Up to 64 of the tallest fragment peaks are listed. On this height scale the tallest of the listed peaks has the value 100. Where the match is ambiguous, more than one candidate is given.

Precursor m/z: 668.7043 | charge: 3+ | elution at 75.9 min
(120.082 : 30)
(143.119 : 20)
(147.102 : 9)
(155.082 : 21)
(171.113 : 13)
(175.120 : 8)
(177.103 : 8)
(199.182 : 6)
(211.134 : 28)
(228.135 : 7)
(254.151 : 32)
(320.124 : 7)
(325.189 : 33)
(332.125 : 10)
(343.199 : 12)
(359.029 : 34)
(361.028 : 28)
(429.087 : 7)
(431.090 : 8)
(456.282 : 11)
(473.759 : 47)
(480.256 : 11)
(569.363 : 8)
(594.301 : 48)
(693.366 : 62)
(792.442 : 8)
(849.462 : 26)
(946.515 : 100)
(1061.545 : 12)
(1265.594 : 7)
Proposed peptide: GITAILGIGFDPGVVNAYAR
P(correct): 99%
Elemental formula: C92H146N24O26
Calculated monoisotopic mass: 2003.0840 Da
Source protein: Saccharopine dehydrogenase family protein (BruAb1_0361, Q57F24)
Protein's organism: Brucella abortus
Observed mass: 2003.091 Da
Order not fixed by the main ion series: G1-I2, T3-A4, G7-F10, A17-A19
Matched peaks: 946.515: y(9), 693.366: y(6), 594.301: y(5), 473.759: y(9)^2+, 325.189: b(4)-H2O, 254.151: b(3)-H2O, 120.082: immonium F, 849.462: y(8), 155.082: internal-PG, 143.119: a(2), 171.113: b(2), 343.199: b(4), 1061.545: y(10), 480.256: y(4), 456.282: b(5), 792.442: y(7), 569.363: b(6), 175.120: y(1), 228.135: internal-GIG, 320.124: internal-GFD

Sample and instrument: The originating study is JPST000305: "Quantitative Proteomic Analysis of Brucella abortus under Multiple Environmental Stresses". Organism of origin: Brucella abortus. Sample conditions: strain: 104-M; material: cells. Enzymatic digestion was performed using trypsin. The data come from Q Exactive.